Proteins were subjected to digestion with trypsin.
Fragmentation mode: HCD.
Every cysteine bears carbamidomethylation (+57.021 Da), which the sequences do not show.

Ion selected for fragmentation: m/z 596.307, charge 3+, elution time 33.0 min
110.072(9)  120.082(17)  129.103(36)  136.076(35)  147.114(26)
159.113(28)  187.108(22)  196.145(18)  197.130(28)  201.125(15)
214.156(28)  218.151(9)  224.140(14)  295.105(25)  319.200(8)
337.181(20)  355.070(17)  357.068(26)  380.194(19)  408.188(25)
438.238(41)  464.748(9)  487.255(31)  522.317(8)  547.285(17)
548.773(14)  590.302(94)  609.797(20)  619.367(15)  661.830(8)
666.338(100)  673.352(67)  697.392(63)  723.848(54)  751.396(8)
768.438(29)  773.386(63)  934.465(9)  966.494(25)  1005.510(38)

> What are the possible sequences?
QLVDIREEMPEQTAK
Estimated probability: 99%
Runners-up: nothing close

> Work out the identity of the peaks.
129.103 -> y1-H2O | 147.114 -> y1 | 201.125 -> y2-NH3 | 214.156 -> a2 | 218.151 -> y2 | 224.140 -> b2-H2O | 319.200 -> y3 | 337.181 -> y6++ | 438.238 -> b4-H2O | 548.773 -> b9-H2O++ | 590.302 -> p-H2O+++ | 609.797 -> y10++ | 661.830 -> b11-H2O++ | 666.338 -> y11++ | 673.352 -> y6 | 723.848 -> y12++ | 773.386 -> y13++ | 966.494 -> b8-NH3

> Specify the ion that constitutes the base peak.
m/z 666.338 is y11++: the last 11 residues (IREEMPEQTAK), charge 2+.

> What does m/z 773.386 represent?
Assignment for m/z 773.386: y13++, i.e. the last 13 residues (VDIREEMPEQTAK), charge 2+.

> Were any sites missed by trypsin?
1: after R6.